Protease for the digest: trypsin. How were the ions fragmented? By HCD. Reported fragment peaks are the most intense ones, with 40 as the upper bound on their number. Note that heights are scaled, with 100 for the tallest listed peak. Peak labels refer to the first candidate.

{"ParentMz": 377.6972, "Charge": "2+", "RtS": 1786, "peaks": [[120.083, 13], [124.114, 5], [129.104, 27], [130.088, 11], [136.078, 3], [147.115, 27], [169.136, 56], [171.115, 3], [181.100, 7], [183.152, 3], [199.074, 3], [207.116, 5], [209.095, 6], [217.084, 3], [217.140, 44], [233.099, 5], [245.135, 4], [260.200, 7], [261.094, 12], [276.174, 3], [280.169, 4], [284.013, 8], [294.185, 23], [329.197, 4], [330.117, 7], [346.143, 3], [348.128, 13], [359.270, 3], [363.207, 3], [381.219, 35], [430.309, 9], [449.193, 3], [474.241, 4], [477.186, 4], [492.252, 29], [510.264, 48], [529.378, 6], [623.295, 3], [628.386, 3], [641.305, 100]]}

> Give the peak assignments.
imm. F 120.083, y1-H2O 129.104, y1-NH3 130.088, y1 147.115, int Q(deam)S-H2O 199.074, int Q(deam)S 217.084, a2 217.140, int MQ(deam)-CO 233.099, b2 245.135, int MQ(deam) 261.094, y2-H2O 276.174, y2 294.185, int MQ(deam)S-H2O 330.117, int MQ(deam)S 348.128, y3-H2O 363.207, y3 381.219, y4-H2O 492.252, y4 510.264, y5-H2O 623.295, y5 641.305

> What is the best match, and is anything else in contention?
LMQ(deam)SFK - very high